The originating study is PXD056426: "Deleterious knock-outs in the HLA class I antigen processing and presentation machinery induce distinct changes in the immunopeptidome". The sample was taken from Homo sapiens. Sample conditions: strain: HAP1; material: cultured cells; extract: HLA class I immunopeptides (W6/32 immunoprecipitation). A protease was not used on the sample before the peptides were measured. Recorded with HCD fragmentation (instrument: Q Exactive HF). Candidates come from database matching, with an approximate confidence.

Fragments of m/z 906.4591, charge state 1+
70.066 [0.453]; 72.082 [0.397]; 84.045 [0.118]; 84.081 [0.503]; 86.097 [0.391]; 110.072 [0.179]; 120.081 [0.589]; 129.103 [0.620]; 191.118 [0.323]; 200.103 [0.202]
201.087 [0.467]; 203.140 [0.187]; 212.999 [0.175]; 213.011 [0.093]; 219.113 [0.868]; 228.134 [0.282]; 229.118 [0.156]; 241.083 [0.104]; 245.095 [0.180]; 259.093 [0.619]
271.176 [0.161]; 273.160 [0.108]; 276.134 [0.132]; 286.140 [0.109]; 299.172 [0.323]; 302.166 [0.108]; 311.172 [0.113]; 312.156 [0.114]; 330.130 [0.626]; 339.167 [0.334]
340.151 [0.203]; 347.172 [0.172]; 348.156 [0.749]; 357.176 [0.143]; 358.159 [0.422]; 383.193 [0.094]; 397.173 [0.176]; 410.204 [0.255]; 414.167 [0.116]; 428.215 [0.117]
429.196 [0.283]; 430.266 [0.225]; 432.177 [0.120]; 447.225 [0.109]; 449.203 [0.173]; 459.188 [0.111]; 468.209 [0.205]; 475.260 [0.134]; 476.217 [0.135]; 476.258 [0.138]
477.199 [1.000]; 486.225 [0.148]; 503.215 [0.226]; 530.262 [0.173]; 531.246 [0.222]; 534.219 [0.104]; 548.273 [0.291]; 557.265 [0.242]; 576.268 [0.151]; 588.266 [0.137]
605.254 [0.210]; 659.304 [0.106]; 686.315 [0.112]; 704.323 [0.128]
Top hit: FAEEVGAAL 90%; FAEVEQIA 10%
The fragments do not clearly separate these candidates.
Theoretical neutral mass: 905.4494 Da | Matched intensity: 51% | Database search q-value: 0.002 | Taxon: Homo sapiens | Order not shown by the fragments: F1-A2, G6-A7, A8-L9
Annotation for the first candidate: 477.199 -> b4; 219.113 -> b2; 348.156 -> b3; 330.130 -> int. AEE; 120.081 -> Imm-F; 358.159 -> int. EEV; 72.082 -> Imm-V; 86.097 -> Imm-L/I; 191.118 -> a2; 299.172 -> int. VGAA; 548.273 -> a5; 429.196 -> int. AEEV; 228.134 -> int. VGA; 430.266 -> y5; 340.151 -> int. EEV-H2O; 200.103 -> int. GAA; 203.140 -> y2; 449.203 -> a4; 576.268 -> b5; 357.176 -> int. EVGA; 704.323 -> b7; 84.045 -> Imm-E-H2O; 686.315 -> b7-H2O; 459.188 -> b4-H2O; 286.140 -> int. EVG